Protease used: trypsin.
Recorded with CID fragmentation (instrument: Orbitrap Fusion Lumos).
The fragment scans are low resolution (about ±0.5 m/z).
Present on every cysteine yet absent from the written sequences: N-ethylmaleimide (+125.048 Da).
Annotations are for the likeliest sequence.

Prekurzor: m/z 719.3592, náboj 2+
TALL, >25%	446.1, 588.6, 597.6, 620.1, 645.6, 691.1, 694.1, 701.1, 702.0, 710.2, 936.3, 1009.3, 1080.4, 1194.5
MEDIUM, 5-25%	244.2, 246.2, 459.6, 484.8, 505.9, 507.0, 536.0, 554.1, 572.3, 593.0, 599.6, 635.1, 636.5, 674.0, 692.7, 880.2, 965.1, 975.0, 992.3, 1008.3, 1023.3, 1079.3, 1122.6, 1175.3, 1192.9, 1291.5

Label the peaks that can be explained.
246.2 = y2 | 446.1 = y4 | 593.0 = y5 | 694.1 = y6 | 936.3 = y8 | 1023.3 = y9 | 1080.4 = y10 | 1194.5 = y11 | 597.6 = y11^2+ | 691.1 = y12^2+ | 244.2 = b2 | 992.3 = b9 | 1079.3 = b10 | 1291.5 = b12 | 459.6 = y8-H2O^2+ | 1175.3 = b11-NH3 | 710.2 = precursor-H2O^2+

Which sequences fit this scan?
GWNGSNQTFSIVK (confidence 0.99)

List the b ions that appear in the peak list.
b2, b9, b10 and b12.

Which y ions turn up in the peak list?
y2, y4, y5, y6, y8, y9, y10, y11 and y12.

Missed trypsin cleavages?
The peptide contains none.

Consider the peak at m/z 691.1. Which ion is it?
That peak, m/z 691.1, is y12^2+: the last 12 residues (WNGSNQTFSIVK), charge 2+.